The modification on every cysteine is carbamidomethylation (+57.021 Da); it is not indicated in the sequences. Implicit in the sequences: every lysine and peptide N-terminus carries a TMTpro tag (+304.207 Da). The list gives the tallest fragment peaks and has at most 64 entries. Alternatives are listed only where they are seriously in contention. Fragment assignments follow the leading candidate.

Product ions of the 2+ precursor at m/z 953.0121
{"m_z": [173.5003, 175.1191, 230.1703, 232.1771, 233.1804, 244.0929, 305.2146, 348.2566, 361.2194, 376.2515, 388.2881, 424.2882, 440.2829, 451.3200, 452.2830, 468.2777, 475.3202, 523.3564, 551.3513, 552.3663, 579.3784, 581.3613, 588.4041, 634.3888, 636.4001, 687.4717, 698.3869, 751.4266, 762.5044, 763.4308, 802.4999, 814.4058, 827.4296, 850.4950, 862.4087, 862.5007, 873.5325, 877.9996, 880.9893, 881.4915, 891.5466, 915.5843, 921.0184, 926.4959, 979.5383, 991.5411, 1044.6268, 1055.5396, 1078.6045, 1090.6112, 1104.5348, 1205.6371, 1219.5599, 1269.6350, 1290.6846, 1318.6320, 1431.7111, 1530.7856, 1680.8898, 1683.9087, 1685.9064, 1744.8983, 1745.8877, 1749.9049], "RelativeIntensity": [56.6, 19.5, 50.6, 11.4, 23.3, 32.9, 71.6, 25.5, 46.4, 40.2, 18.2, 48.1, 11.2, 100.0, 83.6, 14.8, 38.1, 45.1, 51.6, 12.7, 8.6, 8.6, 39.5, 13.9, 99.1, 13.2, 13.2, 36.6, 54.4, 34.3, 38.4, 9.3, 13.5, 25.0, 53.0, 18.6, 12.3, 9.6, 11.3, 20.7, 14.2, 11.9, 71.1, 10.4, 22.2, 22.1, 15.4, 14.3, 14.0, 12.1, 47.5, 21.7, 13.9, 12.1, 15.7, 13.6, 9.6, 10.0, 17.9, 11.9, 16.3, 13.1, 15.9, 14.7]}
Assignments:
y1: 451.32
y3: 636.40
b1: 452.28
cleaved tag: 305.21
precursor-CH4SO++: 921.02
b2: 551.35
a1: 424.29
a2: 523.36
y4: 751.43
b4-CH4SO: 763.43
y5: 850.50
y6: 979.54
b6-CH4SO: 991.54
b8-CH4SO: 1205.64
b5-CH4SO: 862.50
y9-CH4SO: 1290.68
b6: 1055.54
y7: 1078.60
b3-CH4SO: 634.39
b4: 827.43
b3: 698.39
b7-CH4SO: 1090.61
b8: 1269.64
b5: 926.50
y2: 579.38
Proposed sequence: FVM(ox)EVEVDGQK [0.90]
Calculated monoisotopic mass: 1904.0210 Da
Error: -6.0 ppm
Intensity explained: 49%
Cleavages seen: 10 of 10
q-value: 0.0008
Observed mass: 1904.010 Da
Residues the ladder does not order: none
Probable second peptide in the scan: AVLVDLEPGTMDSVR/2 at m/z 953.51, with y1 175.12, y3 361.22, b2 475.32, b3 588.40, b4 687.47, b5 802.50, y8 862.41, b6 915.58, b7 1044.63, y10 1104.53, y11 1219.56, y12 1318.63, y13 1431.71, y14 1530.79

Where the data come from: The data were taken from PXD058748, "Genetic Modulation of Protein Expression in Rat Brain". Derived from Rattus norvegicus. Peptides were produced with trypsin as the protease. The instrument was Orbitrap Fusion, and the fragmentation method was HCD.